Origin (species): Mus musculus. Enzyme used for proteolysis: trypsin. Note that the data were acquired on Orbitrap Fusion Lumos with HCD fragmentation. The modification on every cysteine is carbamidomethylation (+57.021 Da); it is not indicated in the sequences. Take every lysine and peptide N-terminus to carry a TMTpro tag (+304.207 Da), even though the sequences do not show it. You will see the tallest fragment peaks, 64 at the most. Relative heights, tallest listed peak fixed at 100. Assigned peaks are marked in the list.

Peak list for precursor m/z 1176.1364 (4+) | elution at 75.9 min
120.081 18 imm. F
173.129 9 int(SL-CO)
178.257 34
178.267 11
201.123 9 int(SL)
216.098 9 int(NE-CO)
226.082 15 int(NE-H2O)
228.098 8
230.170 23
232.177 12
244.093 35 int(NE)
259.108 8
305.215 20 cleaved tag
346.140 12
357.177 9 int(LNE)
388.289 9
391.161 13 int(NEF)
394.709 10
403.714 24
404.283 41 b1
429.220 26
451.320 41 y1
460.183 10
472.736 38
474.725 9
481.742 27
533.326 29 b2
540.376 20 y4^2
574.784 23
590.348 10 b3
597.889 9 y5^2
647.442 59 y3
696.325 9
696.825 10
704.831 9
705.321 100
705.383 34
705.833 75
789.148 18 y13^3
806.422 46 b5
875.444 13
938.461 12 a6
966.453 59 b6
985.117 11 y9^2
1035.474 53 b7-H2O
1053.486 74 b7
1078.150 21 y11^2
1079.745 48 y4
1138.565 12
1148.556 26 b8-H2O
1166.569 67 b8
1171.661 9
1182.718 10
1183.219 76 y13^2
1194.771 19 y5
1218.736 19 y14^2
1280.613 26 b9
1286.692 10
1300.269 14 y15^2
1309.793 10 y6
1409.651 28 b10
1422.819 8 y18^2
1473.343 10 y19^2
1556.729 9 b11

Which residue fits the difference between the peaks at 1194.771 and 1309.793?
Gap 115.022: aspartate (D), residue mass 115.027.

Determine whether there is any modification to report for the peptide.
No.

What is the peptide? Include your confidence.
VEGDTCSLNEFSITGSTYAPIGEVQKDDKPVK
Estimated confidence: 99%

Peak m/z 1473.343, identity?
For m/z 1473.343, the assignment is y19^2: the last 19 residues (TGSTYAPIGEVQKDDKPVK), charge 2+.

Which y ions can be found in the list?
y1, y3, y4, y5, y6, y9, y11, y13, y14, y15, y18 and y19.

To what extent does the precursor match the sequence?
The deviation from the calculated m/z of 1176.1323 is +3.5 ppm.

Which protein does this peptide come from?
Sarcoplasmic/endoplasmic reticulum calcium ATPase 2 (Atp2a2, O55143), residues 372 to 403.